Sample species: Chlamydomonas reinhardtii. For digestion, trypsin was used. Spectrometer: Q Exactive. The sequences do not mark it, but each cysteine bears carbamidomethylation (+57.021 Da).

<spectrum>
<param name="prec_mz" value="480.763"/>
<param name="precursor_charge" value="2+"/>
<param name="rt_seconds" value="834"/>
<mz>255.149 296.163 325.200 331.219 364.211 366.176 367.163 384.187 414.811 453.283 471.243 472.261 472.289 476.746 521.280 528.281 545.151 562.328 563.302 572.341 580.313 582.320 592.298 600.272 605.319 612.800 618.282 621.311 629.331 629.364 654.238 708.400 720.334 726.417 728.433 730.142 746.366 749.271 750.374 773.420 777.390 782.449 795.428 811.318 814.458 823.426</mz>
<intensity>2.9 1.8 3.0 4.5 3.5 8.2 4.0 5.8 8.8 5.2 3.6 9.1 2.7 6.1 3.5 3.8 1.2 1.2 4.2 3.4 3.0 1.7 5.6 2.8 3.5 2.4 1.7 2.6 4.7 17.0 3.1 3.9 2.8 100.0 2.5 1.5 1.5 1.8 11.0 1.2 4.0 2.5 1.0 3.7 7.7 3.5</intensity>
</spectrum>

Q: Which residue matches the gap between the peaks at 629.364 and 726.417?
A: Observed difference: 97.053. Matching residue: proline (P). Residue mass: 97.053.

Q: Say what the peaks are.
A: 572.341 -> y5; 629.364 -> y6 +G; 726.417 -> y7 +P; 618.282 -> b6; 453.283 -> y4-H2O; 708.400 -> y7-H2O; 795.428 -> y8-H2O; 600.272 -> b6-H2O; 384.187 -> internal PGTQ; 580.313 -> internal PGTQPV

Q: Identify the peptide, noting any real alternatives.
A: FSPGTQPVK, 98%

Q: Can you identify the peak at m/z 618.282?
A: The peak at m/z 618.282 belongs to b6, i.e. the first 6 residues (FSPGTQ), charge 1+.

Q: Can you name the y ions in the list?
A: y5, y6 and y7.